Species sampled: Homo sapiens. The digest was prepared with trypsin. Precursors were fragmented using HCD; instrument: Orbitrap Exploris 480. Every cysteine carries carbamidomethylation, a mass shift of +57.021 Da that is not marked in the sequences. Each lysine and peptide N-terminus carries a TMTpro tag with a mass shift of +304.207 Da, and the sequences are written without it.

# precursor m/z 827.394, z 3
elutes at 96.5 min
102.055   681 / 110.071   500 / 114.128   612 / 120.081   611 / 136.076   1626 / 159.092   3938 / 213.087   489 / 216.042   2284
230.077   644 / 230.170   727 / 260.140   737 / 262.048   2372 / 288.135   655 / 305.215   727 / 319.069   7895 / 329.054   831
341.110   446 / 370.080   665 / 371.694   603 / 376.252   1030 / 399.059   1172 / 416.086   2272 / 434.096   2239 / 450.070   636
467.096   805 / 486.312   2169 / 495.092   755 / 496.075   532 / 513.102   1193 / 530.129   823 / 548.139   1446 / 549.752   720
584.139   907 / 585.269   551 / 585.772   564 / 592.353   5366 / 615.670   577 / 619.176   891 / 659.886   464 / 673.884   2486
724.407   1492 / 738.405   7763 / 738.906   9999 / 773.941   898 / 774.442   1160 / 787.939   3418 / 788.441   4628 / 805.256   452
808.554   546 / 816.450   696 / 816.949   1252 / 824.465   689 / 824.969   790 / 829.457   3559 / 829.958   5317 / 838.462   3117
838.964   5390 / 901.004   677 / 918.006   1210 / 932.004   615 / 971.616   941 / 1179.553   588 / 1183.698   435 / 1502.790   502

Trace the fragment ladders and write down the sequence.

The neutral mass calculated from the precursor m/z 827.394 and charge 3+ is 2479.160 Da.

Beginning at water plus a proton (19.018), read the y ions from the C-terminus:
y1 262.048: +243.030 = Y(+79.97)
y2 319.069: +57.021 = G
y3 434.096: +115.027 = D
y4 548.139: +114.043 = N
y5 619.176: +71.037 = A
y6 805.256: +186.080 = W
MH+ minus the last y ion: 1674.91 = an open gap

From a start of one proton (1.007), the b ions read from the N-terminal end:
b1 376.252: +375.245 = A with the terminal +304.21
b2 808.554: +432.302 = K(+304.21)
b3 971.616: +163.062 = Y
b5 1183.698: +212.082 = perhaps D + P (order unknown)

b 1183.698 plus y 805.256 differs from the neutral mass plus two protons by 492.22 = an open gap

That gives AKY<gap 212.082><gap 492.22>WANDGY(ph); these steps do not settle the rest.

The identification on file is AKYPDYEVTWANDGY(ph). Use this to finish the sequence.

The gap of 212.082 is PD, calculated 212.080.
The gap of 492.22 is YEVT, calculated 492.222.
Total: 2479.159 Da calculated, 2479.160 Da from the precursor.

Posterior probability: 0.99
What each peak is:
738.91 b7^2+ iso1
319.07 y2
738.41 b7^2+
838.96 b9^2+ iso1
592.35 b5^2+
829.96 b9-18^2+ iso1
788.44 b8^2+ iso1
159.09 imm. W
829.46 b9-18^2+
787.94 b8^2+
838.46 b9^2+
673.88 b6^2+
262.05 y1
216.04 imm. Y(ph)
416.09 y3-18
434.10 y3
486.31 b3^2+
136.08 imm. Y
548.14 y4
376.25 b1
971.62 b3
619.18 y5
530.13 y4-18
260.14 internal-TW-28
305.22 cleaved tag
102.06 imm. E
288.14 internal-TW
230.08 internal-ND
808.55 b2
213.09 internal-PD
805.26 y6
1183.70 b5